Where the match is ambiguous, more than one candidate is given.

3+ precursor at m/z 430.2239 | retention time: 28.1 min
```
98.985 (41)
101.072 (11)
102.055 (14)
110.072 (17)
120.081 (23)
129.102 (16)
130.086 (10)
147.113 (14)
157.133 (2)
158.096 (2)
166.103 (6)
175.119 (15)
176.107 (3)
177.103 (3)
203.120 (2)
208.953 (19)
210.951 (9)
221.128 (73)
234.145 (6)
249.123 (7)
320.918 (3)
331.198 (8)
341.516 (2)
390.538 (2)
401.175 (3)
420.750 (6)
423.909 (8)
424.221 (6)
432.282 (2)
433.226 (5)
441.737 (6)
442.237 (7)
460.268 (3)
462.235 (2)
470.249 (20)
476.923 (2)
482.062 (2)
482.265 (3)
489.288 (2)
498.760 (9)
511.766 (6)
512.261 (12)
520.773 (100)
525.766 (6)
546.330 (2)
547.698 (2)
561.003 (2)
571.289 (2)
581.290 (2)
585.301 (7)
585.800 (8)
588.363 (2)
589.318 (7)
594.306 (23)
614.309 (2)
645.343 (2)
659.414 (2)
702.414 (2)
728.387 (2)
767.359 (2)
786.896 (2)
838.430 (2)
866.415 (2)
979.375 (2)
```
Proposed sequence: TFTGHREWVR, very high, 99%
Elemental formula: C58H85N19O15
Theoretical neutral mass: 1287.6473 Da
Mass error: +2.0 ppm
Taxon: Homo sapiens
Measured neutral mass: 1287.650 Da
Peak assignments: 175.119 (y1); 460.268 (y3); 441.737 (y6^2); 470.249 (y7^2); 520.773 (y8^2); 594.306 (y9^2); 249.123 (b2); 728.387 (y5-17); 433.226 (y6-17^2); 511.766 (y8-18^2); 512.261 (y8-17^2); 585.301 (y9-18^2); 585.800 (y9-17^2); 221.128 (a2); 424.221 (precursor-18^3); 102.055 (immonium E); 110.072 (immonium H); 120.081 (immonium F)

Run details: Derived from Homo sapiens. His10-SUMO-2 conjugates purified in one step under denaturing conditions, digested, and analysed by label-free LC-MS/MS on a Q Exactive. Sample conditions: strain: U2OS; extract: His10-SUMO-2 conjugate purification (denaturing). Enzymatic digestion was performed using trypsin. Which fragmentation method? HCD.